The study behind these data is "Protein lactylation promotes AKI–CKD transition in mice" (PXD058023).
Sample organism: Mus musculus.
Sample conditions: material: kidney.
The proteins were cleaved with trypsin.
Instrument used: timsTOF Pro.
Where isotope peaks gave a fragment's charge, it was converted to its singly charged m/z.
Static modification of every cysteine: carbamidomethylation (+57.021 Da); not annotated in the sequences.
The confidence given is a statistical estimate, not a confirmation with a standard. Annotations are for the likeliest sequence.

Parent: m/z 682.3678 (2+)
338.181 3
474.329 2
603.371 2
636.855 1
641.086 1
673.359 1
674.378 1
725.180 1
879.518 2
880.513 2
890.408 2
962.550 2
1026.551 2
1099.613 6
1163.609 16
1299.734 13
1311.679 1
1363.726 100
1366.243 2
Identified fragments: {"474.329": "y3", "603.371": "y4", "879.518": "y6", "1026.551": "y7", "1163.609": "y8", "338.181": "b3", "890.408": "b7", "962.550": "y7-64", "1099.613": "y8-64", "673.359": "precursor-18^2", "1363.726": "precursor"}
Likeliest peptide: SLHM(+15.99)YLEK(+86.04)LK, 80%; or SLHM(+15.99)YLEKLK(+86.04), 5%
The doubt is over which residue is modified.
Species: Mus musculus
Precursor neutral mass: 1362.721 Da